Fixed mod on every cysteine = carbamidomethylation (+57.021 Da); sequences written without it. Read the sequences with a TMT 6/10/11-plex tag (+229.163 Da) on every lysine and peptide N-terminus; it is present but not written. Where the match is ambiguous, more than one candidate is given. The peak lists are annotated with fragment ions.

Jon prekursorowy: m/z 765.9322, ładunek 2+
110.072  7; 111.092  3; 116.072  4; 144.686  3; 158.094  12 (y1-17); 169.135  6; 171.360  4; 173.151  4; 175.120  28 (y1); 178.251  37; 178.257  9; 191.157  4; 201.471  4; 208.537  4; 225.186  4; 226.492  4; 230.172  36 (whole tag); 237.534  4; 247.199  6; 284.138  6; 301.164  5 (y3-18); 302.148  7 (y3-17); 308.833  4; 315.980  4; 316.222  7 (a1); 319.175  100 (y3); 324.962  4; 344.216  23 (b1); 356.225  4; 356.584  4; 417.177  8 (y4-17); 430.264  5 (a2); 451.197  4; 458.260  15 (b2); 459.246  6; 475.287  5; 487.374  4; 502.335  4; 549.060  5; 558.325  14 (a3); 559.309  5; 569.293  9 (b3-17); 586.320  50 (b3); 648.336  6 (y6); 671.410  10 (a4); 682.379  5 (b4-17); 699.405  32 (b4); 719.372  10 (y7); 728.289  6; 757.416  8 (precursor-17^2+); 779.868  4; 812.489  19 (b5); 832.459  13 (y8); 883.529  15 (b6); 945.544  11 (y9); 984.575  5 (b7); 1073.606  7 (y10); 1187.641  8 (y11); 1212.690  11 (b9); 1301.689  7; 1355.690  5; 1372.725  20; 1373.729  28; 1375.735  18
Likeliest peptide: NNQIIATLDGSR (confidence 99%)
Mods: only the fixed ones | Error: +8.7 ppm | Intensity explained: 65% | Bond coverage: 9 of 11 | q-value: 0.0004 | Observed mass: 1529.850 Da | Order taken from the database: L8-D9, G10-S11

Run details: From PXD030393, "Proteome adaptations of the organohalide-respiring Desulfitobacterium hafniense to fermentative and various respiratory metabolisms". Sample origin: Desulfitobacterium hafniense DCB-2. The sample: strain: DCB-2; material: cells; extract: OFF-Gel peptide fraction; fraction: 04. The protease used was trypsin. Spectra from Orbitrap Fusion Lumos, fragmentation method HCD.